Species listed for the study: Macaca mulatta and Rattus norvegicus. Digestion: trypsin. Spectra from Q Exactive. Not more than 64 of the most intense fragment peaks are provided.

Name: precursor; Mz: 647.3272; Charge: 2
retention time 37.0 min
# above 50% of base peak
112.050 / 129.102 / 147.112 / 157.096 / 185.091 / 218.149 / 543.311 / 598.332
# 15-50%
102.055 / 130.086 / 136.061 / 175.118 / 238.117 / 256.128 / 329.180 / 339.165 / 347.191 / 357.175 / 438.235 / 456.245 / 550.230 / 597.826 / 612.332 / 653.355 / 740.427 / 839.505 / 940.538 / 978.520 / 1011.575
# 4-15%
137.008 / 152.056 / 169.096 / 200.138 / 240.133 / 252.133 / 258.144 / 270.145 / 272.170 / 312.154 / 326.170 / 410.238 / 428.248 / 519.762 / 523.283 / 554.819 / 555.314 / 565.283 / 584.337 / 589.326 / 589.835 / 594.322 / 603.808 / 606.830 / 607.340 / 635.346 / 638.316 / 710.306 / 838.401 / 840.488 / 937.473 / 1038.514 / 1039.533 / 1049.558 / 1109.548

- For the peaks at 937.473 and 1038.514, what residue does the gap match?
  Peak-to-peak difference 101.041; matches threonine (T), residue mass 101.048.

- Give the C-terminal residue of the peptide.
  Lysine, written K.

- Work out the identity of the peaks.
  y1 at 147.112 | y2 at 218.149 | y3 at 347.191 | y5 at 543.311 | y6 at 710.306 | y7 at 838.401 | y8 at 937.473 | y9 at 1038.514 | y9^2 at 519.762 | y10 at 1109.548 | y11^2 at 603.808 | b2 at 185.091 | b3 at 256.128 | b4 at 357.175 | b5 at 456.245 | b6 at 584.337 | y1-18 at 129.102 | y1-17 at 130.086 | y2-18 at 200.138 | y3-18 at 329.180 | y4-18 at 428.248 | y6-98 at 612.332 | y7-98 at 740.427 | y9-98 at 940.538 | y10-98 at 1011.575 | y11-98^2 at 554.819 | b3-18 at 238.117 | b4-18 at 339.165 | b5-18 at 438.235 | b7-98 at 653.355 | b10-98 at 978.520 | b11-98 at 1049.558 | a2 at 157.096 | precursor-98^2 at 598.332 | precursor-18^2 at 638.316 | internal-PA at 169.096 | internal-PAT-18 at 252.133 | internal-PAT at 270.145 | internal-PVE at 326.170 | imm(E) at 102.055

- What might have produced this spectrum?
  1. SPATVKS[+79.9663]PVEAK 0.99

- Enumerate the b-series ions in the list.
  b2, b3, b4, b5 and b6.

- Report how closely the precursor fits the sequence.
  We calculate m/z 647.3261, so the error is +1.6 ppm.

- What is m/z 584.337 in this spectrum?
  m/z 584.337 is assigned as b6, that is, the first 6 residues (SPATVK), charge 1+.

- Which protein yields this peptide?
  Neurofilament heavy polypeptide (Nefh, P16884, Rattus norvegicus), residues 648 to 659.